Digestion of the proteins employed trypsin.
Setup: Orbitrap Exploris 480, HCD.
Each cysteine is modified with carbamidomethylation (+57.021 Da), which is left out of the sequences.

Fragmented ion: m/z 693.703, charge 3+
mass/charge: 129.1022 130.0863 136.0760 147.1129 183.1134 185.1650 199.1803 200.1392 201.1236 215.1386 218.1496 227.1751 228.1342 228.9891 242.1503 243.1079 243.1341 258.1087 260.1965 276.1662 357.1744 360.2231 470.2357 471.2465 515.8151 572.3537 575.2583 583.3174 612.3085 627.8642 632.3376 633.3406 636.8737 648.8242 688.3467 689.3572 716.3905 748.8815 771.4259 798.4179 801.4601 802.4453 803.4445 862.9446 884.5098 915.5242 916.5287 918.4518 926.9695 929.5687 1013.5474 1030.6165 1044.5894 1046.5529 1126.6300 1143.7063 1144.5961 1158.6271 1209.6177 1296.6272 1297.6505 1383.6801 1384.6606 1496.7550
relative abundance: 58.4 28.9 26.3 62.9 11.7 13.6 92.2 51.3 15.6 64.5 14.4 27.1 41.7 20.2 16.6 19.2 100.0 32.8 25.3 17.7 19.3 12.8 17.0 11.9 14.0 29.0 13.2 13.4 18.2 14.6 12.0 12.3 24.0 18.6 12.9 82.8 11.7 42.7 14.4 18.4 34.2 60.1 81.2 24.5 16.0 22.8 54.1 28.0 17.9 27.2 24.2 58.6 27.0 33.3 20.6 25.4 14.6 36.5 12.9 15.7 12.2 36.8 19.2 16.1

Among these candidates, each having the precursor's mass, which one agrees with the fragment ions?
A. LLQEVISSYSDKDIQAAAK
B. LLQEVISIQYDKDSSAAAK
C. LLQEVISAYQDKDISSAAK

The answer is LLQEVISSYSDKDIQAAAK, option A. For the b and y ions, the match counts are 15 for A, 12 for B and 11 for C.

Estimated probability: 0.99
Annotated peaks:
mz,ion
147.1129,y1 +K
218.1496,y2 +A
360.2231,y4 +AA
716.3905,y7 +DIQ
1046.5529,y10 +SDK
1209.6177,y11 +Y
1296.6272,y12 +S
648.8242,y12++
1383.6801,y13 +S
1496.7550,y14 +I
748.8815,y14++
798.4179,y15++ +V
862.9446,y16++ +E
926.9695,y17++ +Q
227.1751,b2 +LL
129.1022,y1-H2O
130.0863,y1-NH3
200.1392,y2-H2O
201.1236,y2-NH3
918.4518,y17-NH3++
199.1803,a2
357.1744,int. QEV
136.0760,Imm-Y